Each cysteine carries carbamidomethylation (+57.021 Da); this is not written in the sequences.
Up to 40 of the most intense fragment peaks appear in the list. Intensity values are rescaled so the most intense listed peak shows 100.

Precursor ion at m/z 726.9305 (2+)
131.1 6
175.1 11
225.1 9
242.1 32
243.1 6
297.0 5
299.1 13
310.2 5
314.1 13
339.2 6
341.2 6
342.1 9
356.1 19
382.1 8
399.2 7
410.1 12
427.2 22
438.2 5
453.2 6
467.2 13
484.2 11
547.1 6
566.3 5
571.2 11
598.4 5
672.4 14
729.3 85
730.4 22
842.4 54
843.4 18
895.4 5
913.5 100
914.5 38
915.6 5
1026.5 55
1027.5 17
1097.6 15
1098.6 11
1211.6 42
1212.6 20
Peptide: LQNAIALGTSPIVR
Match probability: 99%
Mods: none; Backbone bonds with an ion: 10 of 13; Measured neutral mass: 1451.846 Da; Order not shown by the fragments: L1-Q2, P11-V13
Annotated peaks:
y_1	175.1
b_2-NH3	225.1
b_2	242.1
b_3-NH3	339.2
b_3	356.1
a_4	399.2
b_4-NH3	410.1
b_4	427.2
y_4-NH3	467.2
y_4	484.2
y_5	571.2
y_6	672.4
y_7	729.3
y_7 isotope	730.4
y_8	842.4
y_8 isotope	843.4
y_9-H2O	895.4
y_9	913.5
y_9 isotope	914.5
y_10	1026.5
y_10 isotope	1027.5
y_11	1097.6
y_11 isotope	1098.6
y_12	1211.6
y_12 isotope	1212.6

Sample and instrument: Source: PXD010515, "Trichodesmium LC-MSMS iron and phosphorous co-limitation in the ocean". This one is from Trichodesmium erythraeum IMS101. Sample conditions: strain: IMS101. The digest was prepared with trypsin. The data come from Orbitrap Fusion. Fragment m/z values are accurate only to about 0.5.